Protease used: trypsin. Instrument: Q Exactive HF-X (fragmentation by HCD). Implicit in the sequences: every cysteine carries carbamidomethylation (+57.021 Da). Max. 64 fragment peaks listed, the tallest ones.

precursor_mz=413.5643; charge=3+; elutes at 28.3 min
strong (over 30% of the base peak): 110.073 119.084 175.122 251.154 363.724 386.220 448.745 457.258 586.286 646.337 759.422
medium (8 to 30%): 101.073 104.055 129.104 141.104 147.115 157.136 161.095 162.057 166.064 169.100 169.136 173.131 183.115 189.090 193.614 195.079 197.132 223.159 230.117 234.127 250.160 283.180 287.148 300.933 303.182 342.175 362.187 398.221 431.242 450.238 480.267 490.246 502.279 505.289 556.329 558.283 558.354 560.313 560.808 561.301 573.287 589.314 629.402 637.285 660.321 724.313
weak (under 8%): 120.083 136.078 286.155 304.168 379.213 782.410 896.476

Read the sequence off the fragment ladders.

Precursor m/z 413.5643 at 3+ works out to 1237.671 Da neutral mass.

Start at 19.018 (water plus a proton) and follow the y series from the C-terminus:
y1 175.122: +156.104 = R
y2 303.182: +128.060 = Q
y3 431.242: +128.060 = Q
y4 502.279: +71.037 = A
y5 589.314: +87.035 = S
y6 646.337: +57.023 = G
y7 759.422: +113.085 = L/I
y8 896.476: +137.054 = H
From the last y ion up to MH+: 342.20 = a stretch of undetermined residues

Take a proton (1.007) as the start and read the b series from the N-terminus:
b2 230.117: +229.110 = possibly Q + T
b4 480.267: +250.150 = possibly H + L/I

Between the cleavages of b 230.117 and y 896.476, by the precursor mass: 113.09 = L/I

Partial sequence: [229.110]LHLGSAQQR. I and L are not distinguished.

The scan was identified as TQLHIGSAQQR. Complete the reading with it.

229.110 Da is TQ, whose residues add up to 229.106.
Whole peptide: calculated 1237.653 Da, measured 1237.671.

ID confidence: 99%
Annotated peaks: 175.122: y1 +R, 303.182: y2 +Q, 431.242: y3 +Q, 502.279: y4 +A, 589.314: y5 +S, 646.337: y6 +G, 759.422: y7 +I, 896.476: y8 +H, 448.745: y8++, 505.289: y9++ +L, 230.117: b2 +TQ, 480.267: b4 +LH, 286.155: y2-NH3, 560.313: y10-H2O++, 560.808: y10-NH3++, 379.213: int QLH, 101.073: Imm-Q, 110.073: Imm-H
Likely co-fragmented peptide: RPGSMGPVAPNR/3 at m/z 413.56, with 386.220: y3, 398.221: b4, 457.258: y4, 556.329: y5, 586.286: b6, 782.410: b8